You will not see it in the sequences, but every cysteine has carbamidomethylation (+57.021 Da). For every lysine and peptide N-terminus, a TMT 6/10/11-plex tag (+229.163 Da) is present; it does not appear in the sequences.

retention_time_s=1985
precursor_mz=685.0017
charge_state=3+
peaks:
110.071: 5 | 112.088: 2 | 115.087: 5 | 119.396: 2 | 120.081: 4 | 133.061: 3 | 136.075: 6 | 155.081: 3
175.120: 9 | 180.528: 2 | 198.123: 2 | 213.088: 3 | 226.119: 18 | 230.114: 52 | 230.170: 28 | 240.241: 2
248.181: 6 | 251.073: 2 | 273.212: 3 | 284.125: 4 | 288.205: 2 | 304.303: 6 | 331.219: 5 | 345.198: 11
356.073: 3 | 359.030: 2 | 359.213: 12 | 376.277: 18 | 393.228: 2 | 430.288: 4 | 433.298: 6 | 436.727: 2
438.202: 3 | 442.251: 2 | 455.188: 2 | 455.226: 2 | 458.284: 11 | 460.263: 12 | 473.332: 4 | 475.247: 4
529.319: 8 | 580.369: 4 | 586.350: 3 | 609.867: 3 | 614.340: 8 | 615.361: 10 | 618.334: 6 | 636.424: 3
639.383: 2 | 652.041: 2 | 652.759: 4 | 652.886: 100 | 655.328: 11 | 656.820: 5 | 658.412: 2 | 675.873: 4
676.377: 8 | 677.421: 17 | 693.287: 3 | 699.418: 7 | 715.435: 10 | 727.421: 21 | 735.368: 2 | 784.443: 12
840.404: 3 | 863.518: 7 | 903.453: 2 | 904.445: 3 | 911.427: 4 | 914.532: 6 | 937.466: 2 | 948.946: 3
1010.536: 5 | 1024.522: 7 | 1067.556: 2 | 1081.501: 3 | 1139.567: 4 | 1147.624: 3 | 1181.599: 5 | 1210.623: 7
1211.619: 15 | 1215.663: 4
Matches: {"TEPGIGPEGNMGTGAPQPN": "99%"}
Modifications: only the fixed ones
Theoretical neutral mass: 2051.9785 Da
Error: +2.3 ppm
Matched intensity: 32%
Cleavages seen: 11 of 18
Taxon: Rattus norvegicus
Order taken from the database: P3-G4, P7-E8, M11-A15, P16-Q17
Peak labels: [(133.06, "y1"), (230.11, "y2"), (455.23, "y4"), (331.22, "b1"), (460.26, "b2"), (614.34, "b4"), (727.42, "b5"), (784.44, "b6"), (1010.54, "b8"), (1067.56, "b9"), (1181.60, "b10"), (213.09, "y2-NH3"), (438.20, "y4-NH3"), (442.25, "b2-H2O"), (529.32, "a3"), (226.12, "internal-GAP"), (284.13, "internal-EPG"), (230.17, "tag ion")]

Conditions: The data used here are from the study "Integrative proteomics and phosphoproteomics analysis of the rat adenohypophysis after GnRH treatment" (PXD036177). The sample was obtained from Rattus norvegicus. Sample details: material: adenohypophysis; multiplexed conditions: negative control and GnRH (gonadorelin) treated. Proteolysis: trypsin. Fragment spectra were generated by HCD and measured on Q Exactive HF.